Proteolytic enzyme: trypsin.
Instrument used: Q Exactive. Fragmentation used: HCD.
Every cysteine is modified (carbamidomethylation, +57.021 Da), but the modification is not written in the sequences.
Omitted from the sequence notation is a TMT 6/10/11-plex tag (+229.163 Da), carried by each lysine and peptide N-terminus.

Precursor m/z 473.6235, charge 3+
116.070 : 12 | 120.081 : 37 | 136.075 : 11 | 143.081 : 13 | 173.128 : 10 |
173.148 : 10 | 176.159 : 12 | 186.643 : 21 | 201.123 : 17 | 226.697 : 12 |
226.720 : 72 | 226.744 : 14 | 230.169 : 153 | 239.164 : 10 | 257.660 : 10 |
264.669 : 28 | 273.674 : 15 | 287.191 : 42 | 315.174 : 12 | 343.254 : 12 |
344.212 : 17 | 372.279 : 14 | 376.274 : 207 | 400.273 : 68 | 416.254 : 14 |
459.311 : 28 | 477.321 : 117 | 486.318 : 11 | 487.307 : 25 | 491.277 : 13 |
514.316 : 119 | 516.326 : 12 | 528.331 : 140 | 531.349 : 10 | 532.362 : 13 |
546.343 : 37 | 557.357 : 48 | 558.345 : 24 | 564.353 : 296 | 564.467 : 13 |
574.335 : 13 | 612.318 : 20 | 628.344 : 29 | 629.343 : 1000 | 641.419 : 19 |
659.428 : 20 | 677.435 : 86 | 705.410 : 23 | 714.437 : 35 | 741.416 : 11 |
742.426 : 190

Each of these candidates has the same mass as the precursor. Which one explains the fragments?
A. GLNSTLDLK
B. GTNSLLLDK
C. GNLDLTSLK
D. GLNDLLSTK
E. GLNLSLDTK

D

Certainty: confident, 99%
Peak annotations: 629.343 [b4+], 564.353 [y3+], 376.274 [y1+], 742.426 [b5+], 230.169 [tag ion], 514.316 [b3+], 477.321 [y2+], 677.435 [y4+], 400.273 [b2+], 287.191 [b1+], 546.343 [y3-H2O+], 714.437 [a5+], 459.311 [y2-H2O+], 612.318 [b4-NH3+], 659.428 [y4-H2O+], 201.123 [internal-LS], 273.674 [y3-H2O++], 372.279 [a2+], 486.318 [a3+], 173.128 [internal-LS-CO], 239.164 [y2++]